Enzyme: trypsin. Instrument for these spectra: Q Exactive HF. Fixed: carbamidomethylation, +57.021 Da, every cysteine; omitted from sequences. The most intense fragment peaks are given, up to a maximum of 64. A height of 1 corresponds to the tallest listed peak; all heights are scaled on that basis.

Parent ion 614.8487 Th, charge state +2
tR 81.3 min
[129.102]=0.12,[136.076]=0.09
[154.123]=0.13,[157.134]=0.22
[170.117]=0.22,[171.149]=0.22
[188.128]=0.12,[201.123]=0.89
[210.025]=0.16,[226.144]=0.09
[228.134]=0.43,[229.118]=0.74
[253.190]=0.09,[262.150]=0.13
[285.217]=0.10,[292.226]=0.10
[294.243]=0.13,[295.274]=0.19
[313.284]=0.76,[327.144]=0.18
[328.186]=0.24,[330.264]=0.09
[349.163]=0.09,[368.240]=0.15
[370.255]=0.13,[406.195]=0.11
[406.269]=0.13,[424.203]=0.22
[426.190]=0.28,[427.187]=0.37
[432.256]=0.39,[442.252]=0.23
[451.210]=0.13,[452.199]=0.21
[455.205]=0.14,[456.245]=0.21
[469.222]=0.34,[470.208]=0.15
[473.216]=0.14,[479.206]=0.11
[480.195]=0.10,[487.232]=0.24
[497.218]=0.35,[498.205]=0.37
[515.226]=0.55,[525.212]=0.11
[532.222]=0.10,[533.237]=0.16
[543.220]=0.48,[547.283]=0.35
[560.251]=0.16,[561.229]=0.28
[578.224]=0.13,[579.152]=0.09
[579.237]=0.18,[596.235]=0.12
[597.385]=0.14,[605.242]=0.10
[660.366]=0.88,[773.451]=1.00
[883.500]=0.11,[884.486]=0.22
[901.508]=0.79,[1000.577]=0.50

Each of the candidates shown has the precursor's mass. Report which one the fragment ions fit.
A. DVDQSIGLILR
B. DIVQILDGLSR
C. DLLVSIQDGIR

B. Matches among the b and y ions: 0 for A, 10 for B and 3 for C.

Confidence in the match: secure
Explained peaks: y2 (262.150), y4 (432.256), y5 (547.283), y6 (660.366), y7 (773.451), y8 (901.508), y9 (1000.577), b2 (229.118), b3 (328.186), b4 (456.245), y8-18 (883.500), y8-17 (884.486), y8-18(2+) (442.252), a2 (201.123), internal VQ (228.134)